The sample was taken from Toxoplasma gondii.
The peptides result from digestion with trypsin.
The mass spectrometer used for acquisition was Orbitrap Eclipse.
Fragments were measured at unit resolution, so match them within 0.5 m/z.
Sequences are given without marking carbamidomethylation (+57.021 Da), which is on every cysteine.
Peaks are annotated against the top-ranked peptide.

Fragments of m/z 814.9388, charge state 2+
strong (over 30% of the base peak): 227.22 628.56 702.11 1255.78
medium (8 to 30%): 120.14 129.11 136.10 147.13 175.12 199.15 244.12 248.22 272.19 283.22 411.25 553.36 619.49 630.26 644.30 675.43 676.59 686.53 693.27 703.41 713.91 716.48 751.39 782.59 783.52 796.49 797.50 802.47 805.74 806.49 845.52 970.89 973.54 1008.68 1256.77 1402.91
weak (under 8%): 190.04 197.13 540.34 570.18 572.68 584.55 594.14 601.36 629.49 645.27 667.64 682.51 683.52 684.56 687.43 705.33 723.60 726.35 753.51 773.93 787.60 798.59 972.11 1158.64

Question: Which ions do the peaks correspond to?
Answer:
147.13 y1 +K
248.22 y2 +T
411.25 y3 +Y
540.34 y4 +E
703.41 y5 +Y
802.47 y6 +V
973.54 y8 +GN
1158.64 y10 +GK
1255.78 y11 +P
628.56 y11++
1402.91 y12 +F
702.11 y12++
227.22 b2 +LL
129.11 y1-H2O
619.49 y11-H2O++
199.15 a2
120.14 Imm-F
136.10 Imm-Y
1256.77 y11 iso1

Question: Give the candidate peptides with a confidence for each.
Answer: LLFPGKGNVYEYTK
Confidence: 99%

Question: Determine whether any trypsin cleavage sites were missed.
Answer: Cleavage did not occur after K6; the total is 1.

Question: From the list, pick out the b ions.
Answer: b2.

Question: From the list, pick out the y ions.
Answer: y1, y2, y3, y4, y5, y6, y8, y10, y11 and y12.